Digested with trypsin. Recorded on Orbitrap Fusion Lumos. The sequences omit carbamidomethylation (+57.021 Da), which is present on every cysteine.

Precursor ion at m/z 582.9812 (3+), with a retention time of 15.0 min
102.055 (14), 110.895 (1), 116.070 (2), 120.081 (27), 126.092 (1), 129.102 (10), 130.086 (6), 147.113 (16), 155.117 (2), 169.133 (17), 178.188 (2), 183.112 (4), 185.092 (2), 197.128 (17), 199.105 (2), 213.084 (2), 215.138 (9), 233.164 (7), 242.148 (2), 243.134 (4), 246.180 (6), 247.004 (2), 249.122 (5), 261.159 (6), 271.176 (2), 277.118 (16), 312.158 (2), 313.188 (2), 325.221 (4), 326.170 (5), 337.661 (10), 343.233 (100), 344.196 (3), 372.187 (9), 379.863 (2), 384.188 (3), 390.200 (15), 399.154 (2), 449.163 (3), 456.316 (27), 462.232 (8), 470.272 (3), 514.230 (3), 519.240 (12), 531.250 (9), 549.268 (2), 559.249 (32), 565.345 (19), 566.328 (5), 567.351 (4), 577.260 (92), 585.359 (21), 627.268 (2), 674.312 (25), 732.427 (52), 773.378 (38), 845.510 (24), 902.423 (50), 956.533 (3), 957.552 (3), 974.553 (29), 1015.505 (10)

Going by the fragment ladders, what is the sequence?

Charge 3+ and m/z 582.9812 put the neutral mass of the precursor at 1745.922 Da.

y ladder (C-terminus first), start = water + proton (19.018):
y1 147.113: +128.095 = K
y2 246.180: +99.067 = V
y3 343.233: +97.053 = P
y4 456.316: +113.083 = L/I
y5 585.359: +129.043 = E
y6 732.427: +147.068 = F
y7 845.510: +113.083 = L/I
y8 974.553: +129.043 = E
Mass difference, last y ion to MH+: 772.38 = a gap, left open

b ladder (N-terminus first), start = proton (1.007):
b ion 462.232: +461.225 = a gap, left open
b ion 577.260: +115.028 = D
b ion 674.312: +97.052 = P
b ion 773.378: +99.066 = V
b ion 902.423: +129.045 = E
b ion 1015.505: +113.082 = L/I

Combined: [461.225 Da]DPVELFELPVK. These steps give only the mass of each gap. L is written for L/I.

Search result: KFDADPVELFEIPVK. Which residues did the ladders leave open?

KFDA weighs 461.227, for the gap of 461.225.
The peptide's calculated mass is 1745.924 Da.

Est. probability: 0.99
Annotated peaks:
102.055	imm E
120.081	imm F
129.102	y(1)-H2O
130.086	y(1)-NH3
147.113	y(1)
169.133	int(PV-CO)
185.092	int(DP-CO)
197.128	int(PV)
213.084	int(DP)
215.138	int(EL-CO)
233.164	int(LF-CO)
243.134	int(EL)
246.180	y(2)
249.122	int(FE-CO)
261.159	int(LF)
277.118	int(FE)
325.221	y(3)-H2O
326.170	int(PVE)
337.661	b(6)^2+
343.233	y(3)
390.200	int(ELF)
449.163	int(FDAD)
456.316	y(4)
462.232	b(4)
519.240	int(ELFE)
549.268	a(5)
559.249	b(5)-H2O
567.351	y(5)-H2O
577.260	b(5)
585.359	y(5)
674.312	b(6)
732.427	y(6)
773.378	b(7)
845.510	y(7)
902.423	b(8)
974.553	y(8)
1015.505	b(9)